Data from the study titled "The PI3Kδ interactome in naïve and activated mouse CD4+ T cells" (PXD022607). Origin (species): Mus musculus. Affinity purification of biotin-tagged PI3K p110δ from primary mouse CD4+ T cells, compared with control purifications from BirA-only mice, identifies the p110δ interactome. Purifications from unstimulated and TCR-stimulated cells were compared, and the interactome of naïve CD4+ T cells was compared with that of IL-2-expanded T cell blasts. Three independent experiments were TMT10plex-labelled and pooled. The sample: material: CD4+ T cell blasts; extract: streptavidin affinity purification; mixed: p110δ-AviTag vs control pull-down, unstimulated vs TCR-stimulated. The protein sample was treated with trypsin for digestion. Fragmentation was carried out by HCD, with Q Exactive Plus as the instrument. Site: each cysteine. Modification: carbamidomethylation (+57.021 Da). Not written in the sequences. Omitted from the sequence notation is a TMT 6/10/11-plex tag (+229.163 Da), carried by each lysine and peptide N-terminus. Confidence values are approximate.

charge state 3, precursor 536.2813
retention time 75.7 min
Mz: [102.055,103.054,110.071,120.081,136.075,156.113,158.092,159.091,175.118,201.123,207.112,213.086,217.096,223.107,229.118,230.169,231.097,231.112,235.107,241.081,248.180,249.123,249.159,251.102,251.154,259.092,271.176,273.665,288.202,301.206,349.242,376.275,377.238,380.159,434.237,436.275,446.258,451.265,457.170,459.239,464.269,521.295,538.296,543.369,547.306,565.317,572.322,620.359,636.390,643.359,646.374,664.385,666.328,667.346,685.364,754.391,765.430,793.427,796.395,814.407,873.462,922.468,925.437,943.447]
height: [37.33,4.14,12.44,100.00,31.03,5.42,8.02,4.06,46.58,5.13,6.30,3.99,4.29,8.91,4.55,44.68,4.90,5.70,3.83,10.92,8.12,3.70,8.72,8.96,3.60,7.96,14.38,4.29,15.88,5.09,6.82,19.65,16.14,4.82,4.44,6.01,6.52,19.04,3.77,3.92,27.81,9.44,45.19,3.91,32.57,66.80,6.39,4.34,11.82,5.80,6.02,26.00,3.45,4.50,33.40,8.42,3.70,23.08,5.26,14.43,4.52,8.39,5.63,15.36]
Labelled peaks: 102.055 = imm(E); 120.081 = imm(F); 136.075 = imm(Y); 158.092 = y1-NH3; 175.118 = y1; 201.123 = internal TV; 207.112 = internal FS-CO; 217.096 = internal FS-H2O; 223.107 = internal SY-CO; 229.118 = internal VE; 230.169 = whole tag; 231.097 = internal EE-CO; 235.107 = internal FS; 241.081 = internal EE-H2O; 251.102 = internal SY; 259.092 = internal EE; 271.176 = y2-NH3; 288.202 = y2; 349.242 = a1; 377.238 = b1; 434.237 = y3-NH3; 436.275 = a2; 446.258 = b2-H2O; 451.265 = y3; 464.269 = b2; 538.296 = y4; 547.306 = b3-H2O; 565.317 = b3; 636.390 = a4; 646.374 = b4-H2O; 664.385 = b4; 685.364 = y5; 765.430 = a5; 793.427 = b5; 796.395 = y6-H2O; 814.407 = y6; 922.468 = b6; 925.437 = y7-H2O; 943.447 = y7
Possible sequences:
1. FSTVEEFSYIR - 99%
Monoisotopic mass: 1605.8242 Da
Precursor error: -1.3 ppm
Explained intensity: 83%
Bonds covered: 10 of 10
Observed mass: 1605.822 Da
Stretches of unproven order: none